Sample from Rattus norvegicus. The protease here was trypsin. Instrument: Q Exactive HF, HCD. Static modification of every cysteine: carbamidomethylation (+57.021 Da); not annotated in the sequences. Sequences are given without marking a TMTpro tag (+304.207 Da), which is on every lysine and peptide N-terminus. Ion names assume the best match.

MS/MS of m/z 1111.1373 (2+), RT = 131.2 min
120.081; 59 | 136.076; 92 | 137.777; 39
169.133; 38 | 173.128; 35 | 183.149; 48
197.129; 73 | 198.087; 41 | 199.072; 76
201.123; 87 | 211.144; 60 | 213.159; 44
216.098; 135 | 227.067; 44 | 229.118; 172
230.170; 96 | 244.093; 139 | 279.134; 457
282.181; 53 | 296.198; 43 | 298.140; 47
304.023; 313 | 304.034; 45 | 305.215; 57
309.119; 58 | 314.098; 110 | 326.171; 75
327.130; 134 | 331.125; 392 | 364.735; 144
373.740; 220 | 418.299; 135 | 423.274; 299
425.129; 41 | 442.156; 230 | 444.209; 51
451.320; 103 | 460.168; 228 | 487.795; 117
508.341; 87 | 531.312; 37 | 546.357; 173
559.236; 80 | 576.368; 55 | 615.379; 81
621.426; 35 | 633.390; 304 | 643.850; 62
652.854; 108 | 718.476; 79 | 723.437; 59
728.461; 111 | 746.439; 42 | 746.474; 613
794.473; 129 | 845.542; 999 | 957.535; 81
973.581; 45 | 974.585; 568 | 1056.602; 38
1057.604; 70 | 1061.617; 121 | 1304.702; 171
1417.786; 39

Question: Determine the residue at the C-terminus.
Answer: That is tyrosine (Y).

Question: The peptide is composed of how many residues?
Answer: It contains 17 residues.

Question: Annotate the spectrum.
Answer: 279.134 [y2 +PY] | 418.299 [b1 +L] | 546.357 [b2 +Q] | 633.390 [b3 +S] | 746.474 [b4 +L] | 845.542 [b5 +V] | 974.585 [b6 +E] | 1061.617 [b7 +S] | 1304.702 [b9 +QD] | 1417.786 [b10 +L] | 615.379 [b3-H2O] | 728.461 [b4-H2O] | 718.476 [a4] | 173.128 [int(SL-CO)] | 183.149 [int(LP-CO)] | 198.087 [int(QS-H2O)] | 201.123 [int(SL)] | 211.144 [int(LP)] | 213.159 [int(LV)] | 216.098 [int(QS)] | 229.118 [int(VE)] | 244.093 [int(QD)] | 331.125 [int(SQD)] | 444.209 [int(VESQ)] | 460.168 [int(ESQD)] | 136.076 [imm(Y)] | 305.215 [tag ion]

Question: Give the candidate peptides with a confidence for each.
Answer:
1. LQSLVESQDLVISLLPY | near certain, 99%

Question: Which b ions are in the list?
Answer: b1, b2, b3, b4, b5, b6, b7, b9 and b10.

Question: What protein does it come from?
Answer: Alpha-aminoadipic semialdehyde synthase, mitochondrial (Aass, A2VCW9), residues 540 to 556 (shared; other genes: 1).

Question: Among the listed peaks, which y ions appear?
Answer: y2.

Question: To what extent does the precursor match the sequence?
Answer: A theoretical m/z of 1111.1362 puts the error at +1.0 ppm.